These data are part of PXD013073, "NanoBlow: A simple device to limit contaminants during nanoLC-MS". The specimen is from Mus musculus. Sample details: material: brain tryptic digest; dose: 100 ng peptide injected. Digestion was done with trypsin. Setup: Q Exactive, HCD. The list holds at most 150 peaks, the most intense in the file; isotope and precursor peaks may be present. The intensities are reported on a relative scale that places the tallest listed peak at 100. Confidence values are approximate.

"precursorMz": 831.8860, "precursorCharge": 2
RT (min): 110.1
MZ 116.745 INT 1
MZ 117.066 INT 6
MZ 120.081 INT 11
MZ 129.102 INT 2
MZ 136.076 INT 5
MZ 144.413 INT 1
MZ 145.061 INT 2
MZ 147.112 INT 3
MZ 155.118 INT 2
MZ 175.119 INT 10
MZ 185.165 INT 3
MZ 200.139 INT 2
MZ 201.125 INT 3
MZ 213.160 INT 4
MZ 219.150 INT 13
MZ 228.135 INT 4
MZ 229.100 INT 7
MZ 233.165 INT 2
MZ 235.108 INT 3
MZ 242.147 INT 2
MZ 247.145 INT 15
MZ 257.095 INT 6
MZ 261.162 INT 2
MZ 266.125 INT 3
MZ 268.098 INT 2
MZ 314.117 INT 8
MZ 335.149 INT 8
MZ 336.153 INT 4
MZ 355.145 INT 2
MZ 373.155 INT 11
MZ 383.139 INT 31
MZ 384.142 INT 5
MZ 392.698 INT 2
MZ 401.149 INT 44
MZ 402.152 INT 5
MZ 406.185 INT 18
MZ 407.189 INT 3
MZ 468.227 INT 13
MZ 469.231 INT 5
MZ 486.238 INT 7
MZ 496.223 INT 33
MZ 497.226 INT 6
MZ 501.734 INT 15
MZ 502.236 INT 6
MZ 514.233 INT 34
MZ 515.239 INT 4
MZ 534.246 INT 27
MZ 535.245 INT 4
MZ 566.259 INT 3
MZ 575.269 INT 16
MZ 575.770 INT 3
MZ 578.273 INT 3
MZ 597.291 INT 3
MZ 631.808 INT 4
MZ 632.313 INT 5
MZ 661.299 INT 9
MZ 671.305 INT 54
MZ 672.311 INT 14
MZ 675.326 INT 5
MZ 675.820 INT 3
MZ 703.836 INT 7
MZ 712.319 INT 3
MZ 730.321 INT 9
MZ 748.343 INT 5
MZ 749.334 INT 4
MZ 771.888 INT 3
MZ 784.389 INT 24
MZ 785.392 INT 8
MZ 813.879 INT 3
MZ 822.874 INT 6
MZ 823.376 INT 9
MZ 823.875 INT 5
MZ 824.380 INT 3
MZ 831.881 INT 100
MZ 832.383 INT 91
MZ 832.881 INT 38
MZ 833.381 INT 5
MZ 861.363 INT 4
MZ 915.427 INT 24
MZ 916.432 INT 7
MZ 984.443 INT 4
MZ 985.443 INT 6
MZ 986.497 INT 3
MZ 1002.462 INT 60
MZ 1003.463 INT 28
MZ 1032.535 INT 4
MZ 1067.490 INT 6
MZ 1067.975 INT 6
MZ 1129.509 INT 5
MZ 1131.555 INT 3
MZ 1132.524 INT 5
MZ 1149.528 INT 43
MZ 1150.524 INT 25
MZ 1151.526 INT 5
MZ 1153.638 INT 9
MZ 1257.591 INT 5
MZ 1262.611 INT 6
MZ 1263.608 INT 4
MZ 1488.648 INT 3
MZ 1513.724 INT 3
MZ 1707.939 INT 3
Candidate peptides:
  C[Pyro-carbamidomethyl]LGSLFSMLHQAC[Carbamidomethyl]R (leaning)
Precursor neutral mass: 1661.757 Da
Peak labels:
ion	m/z
int. GS-28	117.066
immonium F	120.081
int. GS	145.061
y1	175.119
int. SL	201.125
a2	229.100
int. LF-28	233.165
int. FS	235.108
b2	257.095
int. LF	261.162
int. HQ	266.125
b3	314.117
y2	335.149
y2+i	336.153
a4	373.155
b4-18	383.139
b4-18+i	384.142
b4	401.149
b4+i	402.152
y3	406.185
y3+i	407.189
a5	486.238
b5-18	496.223
b5-18+i	497.226
y8^2	501.734
y8^2+i	502.236
b5	514.233
b5+i	515.239
y4	534.246
y4+i	535.245
y9-18^2	566.259
y9^2	575.269
y9^2+i	575.770
y10^2	631.808
y10^2+i	632.313
b6	661.299
y5	671.305
y5+i	672.311
y11^2	675.326
y12^2	703.836
b7-18	730.321
y6	784.389
y6+i	785.392
prec-18^2	822.874
prec-18^2+i	823.376
prec-18^2+2i	823.875
prec-18^2+3i	824.380
prec^2	831.881
prec^2+i	832.383
prec^2+2i	832.881
prec^2+3i	833.381
b8-18	861.363
y7	915.427
y7+i	916.432
y8-18	984.443
y8-17	985.443
y8	1002.462
y8+i	1003.463
b10	1129.509
y9	1149.528
y9+i	1150.524
y9+2i	1151.526
y10	1262.611
y10+i	1263.608
b13	1488.648